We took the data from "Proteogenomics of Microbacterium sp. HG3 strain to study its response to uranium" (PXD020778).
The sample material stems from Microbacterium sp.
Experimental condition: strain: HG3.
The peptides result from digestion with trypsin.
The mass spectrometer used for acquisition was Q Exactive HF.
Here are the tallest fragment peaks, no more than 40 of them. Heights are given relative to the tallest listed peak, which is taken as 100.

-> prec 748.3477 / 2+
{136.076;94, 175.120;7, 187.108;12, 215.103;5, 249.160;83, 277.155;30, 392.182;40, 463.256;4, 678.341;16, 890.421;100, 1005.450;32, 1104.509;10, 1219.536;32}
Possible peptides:
- YLDVDPDATETTR (confident)
Formula: C63H98N16O26; Monoisotopic mass: 1494.6838 Da; Share of listed intensity explained: 99%; Bond coverage: 6 of 12; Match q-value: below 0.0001; Neutral mass: 1494.681 Da; Order not shown by the fragments: Y1-L2, P6-D7, A8-T12
Assigned peaks:
{136.076;94 immonium Y, 175.120;7 y(1), 187.108;12 int. DV-CO, 215.103;5 int. DV, 249.160;83 a(2), 277.155;30 b(2), 392.182;40 b(3), 463.256;4 unassigned, 678.341;16 y(6), 890.421;100 y(8), 1005.450;32 y(9), 1104.509;10 y(10), 1219.536;32 y(11)}